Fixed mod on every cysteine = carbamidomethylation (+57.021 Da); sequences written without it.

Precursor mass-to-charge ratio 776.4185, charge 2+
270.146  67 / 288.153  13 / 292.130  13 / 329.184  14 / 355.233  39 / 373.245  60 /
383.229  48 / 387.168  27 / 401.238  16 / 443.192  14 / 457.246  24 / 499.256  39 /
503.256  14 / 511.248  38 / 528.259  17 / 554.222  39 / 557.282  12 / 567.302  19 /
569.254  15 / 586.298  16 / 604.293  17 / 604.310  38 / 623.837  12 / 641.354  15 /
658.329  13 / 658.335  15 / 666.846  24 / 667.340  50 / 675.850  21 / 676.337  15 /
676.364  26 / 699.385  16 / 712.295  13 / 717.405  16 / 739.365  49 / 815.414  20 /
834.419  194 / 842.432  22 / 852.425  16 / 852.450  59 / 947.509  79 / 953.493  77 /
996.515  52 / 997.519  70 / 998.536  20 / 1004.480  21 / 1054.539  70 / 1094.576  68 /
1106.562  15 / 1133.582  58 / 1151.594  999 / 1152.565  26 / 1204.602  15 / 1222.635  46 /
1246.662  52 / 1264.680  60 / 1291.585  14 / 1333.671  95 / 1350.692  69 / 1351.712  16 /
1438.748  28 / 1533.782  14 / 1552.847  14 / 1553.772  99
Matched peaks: y4 = 511.25 | y6 +DI = 739.37 | y7 +L = 852.45 | y8 +T = 953.49 | y9 +T = 1054.54 | y10 +P = 1151.59 | y11 +L = 1264.68 | y12 +S = 1351.71 | y12^2 = 676.36 | y13 +S = 1438.75 | b3 +ISS = 288.15 | b4 +L = 401.24 | y7-H2O = 834.42 | y10-H2O = 1133.58 | y10-H2O^2 = 567.30 | y11-H2O = 1246.66 | y11-H2O^2 = 623.84 | b3-H2O = 270.15 | b4-H2O = 383.23 | a4 = 373.25 | int(PTTLDI) = 641.35
Possible sequences:
#1 ISSLPTTLDINSYK (0.99)
Molecular formula: C69H114N16O24
Calculated mass: 1550.8192 Da
Explained intensity: 60%
Bond coverage: 9 of 13
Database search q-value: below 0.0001
Residues the ladder does not order: D9-I10, N11-K14

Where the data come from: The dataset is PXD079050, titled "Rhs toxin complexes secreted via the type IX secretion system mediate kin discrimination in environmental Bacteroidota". Source organism: Chryseobacterium nematophagum. The study asks how Rhs toxin complexes (RtnA, RtnB, RtnC) of Chryseobacterium nematophagum are secreted and whether secretion depends on the type IX secretion system. Culture supernatant proteins (secretomes) from wild type and a T9SS mutant were compared by label-free proteomics, three replicates each. Conditions of this sample: material: culture supernatant (secreted proteins); genotype: wild type; time: overnight culture; extract: TCA precipitation. Proteins were proteolysed with trypsin. Acquisition instrument: timsTOF HT.